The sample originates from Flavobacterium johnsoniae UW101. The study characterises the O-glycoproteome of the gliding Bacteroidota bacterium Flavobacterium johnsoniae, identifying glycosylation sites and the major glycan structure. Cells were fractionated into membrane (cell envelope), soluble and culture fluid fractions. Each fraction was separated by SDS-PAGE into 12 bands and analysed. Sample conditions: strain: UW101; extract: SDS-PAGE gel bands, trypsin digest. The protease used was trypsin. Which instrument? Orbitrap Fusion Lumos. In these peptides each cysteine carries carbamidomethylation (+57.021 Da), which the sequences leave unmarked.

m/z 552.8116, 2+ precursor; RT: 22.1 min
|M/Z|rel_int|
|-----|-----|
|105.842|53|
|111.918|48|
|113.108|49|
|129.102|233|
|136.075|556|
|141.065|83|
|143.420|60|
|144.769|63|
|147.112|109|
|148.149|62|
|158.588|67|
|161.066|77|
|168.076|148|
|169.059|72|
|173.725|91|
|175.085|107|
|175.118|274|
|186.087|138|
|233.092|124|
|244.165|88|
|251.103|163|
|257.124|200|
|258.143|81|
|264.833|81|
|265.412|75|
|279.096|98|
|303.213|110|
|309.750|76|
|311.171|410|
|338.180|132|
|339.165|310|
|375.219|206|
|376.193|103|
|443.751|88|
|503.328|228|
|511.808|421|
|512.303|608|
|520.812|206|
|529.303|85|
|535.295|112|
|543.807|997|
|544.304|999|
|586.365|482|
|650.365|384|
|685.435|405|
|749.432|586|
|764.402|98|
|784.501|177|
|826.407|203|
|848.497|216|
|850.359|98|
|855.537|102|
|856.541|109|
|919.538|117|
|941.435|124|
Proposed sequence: QGAVVM[Oxidation]SLKR (prob. 0.99)
PTMs: oxidation on M6
Molecular formula: C46H85N15O14S
Mass error: -3.1 ppm
Matched intensity: 58%
Bonds covered: 7 of 9
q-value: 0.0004
From protein: Aspartate kinase (Fjoh_1216, A5FKM7)
Position in protein: 50-59
Organism: Flavobacterium johnsoniae
Observed mass: 1103.609 Da
Order not fixed by the main ion series: Q1-G2, S7-L8
Ions assigned:
- 175.118: y1
- 303.213: y2
- 503.328: y4
- 650.365: y5
- 749.432: y6
- 375.219: y6²⁺
- 848.497: y7
- 919.538: y8
- 186.087: b2
- 257.124: b3
- 586.365: y5-CH4SO
- 685.435: y6-CH4SO
- 784.501: y7-CH4SO
- 855.537: y8-CH4SO
- 168.076: b2-H2O
- 169.059: b2-NH3
- 338.180: b4-H2O
- 339.165: b4-NH3
- 520.812: precursor-CH4SO²⁺
- 543.807: precursor-H2O²⁺
- 544.304: precursor-NH3²⁺
- 856.541: y8-CH4SO iso1